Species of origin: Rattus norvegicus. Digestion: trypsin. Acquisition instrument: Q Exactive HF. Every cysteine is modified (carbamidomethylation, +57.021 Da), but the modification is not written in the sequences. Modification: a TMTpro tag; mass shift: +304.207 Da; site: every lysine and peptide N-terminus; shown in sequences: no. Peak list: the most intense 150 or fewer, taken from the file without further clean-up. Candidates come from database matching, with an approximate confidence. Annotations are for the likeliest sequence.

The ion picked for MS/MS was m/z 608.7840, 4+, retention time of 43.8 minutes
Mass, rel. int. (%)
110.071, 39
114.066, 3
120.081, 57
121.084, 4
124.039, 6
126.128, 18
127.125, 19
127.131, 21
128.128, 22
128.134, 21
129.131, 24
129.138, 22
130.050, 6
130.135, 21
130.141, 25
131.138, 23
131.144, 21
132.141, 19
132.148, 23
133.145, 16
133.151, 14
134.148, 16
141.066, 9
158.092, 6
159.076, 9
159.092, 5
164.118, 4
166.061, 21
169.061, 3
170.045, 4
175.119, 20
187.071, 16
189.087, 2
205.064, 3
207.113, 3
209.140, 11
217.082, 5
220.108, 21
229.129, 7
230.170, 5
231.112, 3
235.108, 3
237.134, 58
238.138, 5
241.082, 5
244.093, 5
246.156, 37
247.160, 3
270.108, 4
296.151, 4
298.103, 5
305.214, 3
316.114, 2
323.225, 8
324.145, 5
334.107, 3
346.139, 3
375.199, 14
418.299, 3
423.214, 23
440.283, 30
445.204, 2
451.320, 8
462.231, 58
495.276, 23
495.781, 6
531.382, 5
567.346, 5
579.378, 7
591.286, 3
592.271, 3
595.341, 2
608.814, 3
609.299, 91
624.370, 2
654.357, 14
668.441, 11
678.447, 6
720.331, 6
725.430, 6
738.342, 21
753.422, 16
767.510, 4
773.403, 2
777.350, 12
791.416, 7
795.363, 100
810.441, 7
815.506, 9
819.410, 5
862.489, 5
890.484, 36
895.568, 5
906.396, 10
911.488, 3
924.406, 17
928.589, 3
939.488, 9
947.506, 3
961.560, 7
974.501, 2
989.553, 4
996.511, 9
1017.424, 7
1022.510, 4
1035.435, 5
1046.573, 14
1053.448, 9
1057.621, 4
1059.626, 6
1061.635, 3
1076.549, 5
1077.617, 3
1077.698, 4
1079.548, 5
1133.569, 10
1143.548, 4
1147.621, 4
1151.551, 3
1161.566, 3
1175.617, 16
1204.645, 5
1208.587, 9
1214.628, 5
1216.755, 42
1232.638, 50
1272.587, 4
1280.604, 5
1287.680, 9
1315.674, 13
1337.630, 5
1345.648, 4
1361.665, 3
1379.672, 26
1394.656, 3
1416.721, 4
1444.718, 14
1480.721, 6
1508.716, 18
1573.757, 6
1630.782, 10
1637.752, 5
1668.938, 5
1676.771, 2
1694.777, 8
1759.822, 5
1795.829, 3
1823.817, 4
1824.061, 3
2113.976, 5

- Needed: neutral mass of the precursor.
  2431.107 Da, obtained as 4 × (m/z − 1.00728).

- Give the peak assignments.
  175.119,y1 +R
246.156,y2 +A
375.199,y3 +E
462.231,y4 +S
738.342,y6 +EF
795.363,y7 +G
924.406,y8 +E
1053.448,y9 +E
890.484,b4
989.553,b5 +V
495.276,b5++
1046.573,b6 +G
1175.617,b7 +E
1232.638,b8 +G
1379.672,b9 +M[Oxidation]
1508.716,b10 +E
1637.752,b11 +E
1694.777,b12 +G
1823.817,b13 +E
158.092,y1-NH3
229.129,y2-NH3
445.204,y4-NH3
591.286,y5-H2O
592.271,y5-NH3
296.151,y5-H2O++
720.331,y6-H2O
777.350,y7-H2O
906.396,y8-H2O
1035.435,y9-H2O
1214.628,b8-H2O
1315.674,b9-CH4SO
1361.665,b9-H2O
1444.718,b10-CH4SO
1573.757,b11-CH4SO
1630.782,b12-CH4SO
1676.771,b12-H2O
1759.822,b13-CH4SO
862.489,a4
961.560,a5
1147.621,a7
1204.645,a8
1480.721,a10
1795.829,a13
159.076,int GE-CO
169.061,int GE-H2O
187.071,int GE
189.087,int SE-CO
205.064,int GM[Oxidation]
207.113,int FS-CO
217.082,int SE
235.108,int FS
244.093,int GEG
298.103,int EEG-H2O
316.114,int EEG
324.145,int HW
334.107,int EGM[Oxidation]
110.071,H immonium
120.081,F immonium
159.092,W immonium
305.214,cleaved tag
126.128,tag reporter
127.125,tag reporter
127.131,tag reporter
128.128,tag reporter
128.134,tag reporter
129.131,tag reporter
129.138,tag reporter
130.135,tag reporter
130.141,tag reporter
131.138,tag reporter
131.144,tag reporter
132.141,tag reporter
132.148,tag reporter
133.145,tag reporter
133.151,tag reporter
134.148,tag reporter
121.084,F immonium M+1
247.160,y2 M+1
495.781,b5++ M+1

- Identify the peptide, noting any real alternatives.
  VHWYVGEGM[Oxidation]EEGEFSEAR - 0.99

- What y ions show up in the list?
  y1, y2, y3, y4, y6, y7, y8 and y9.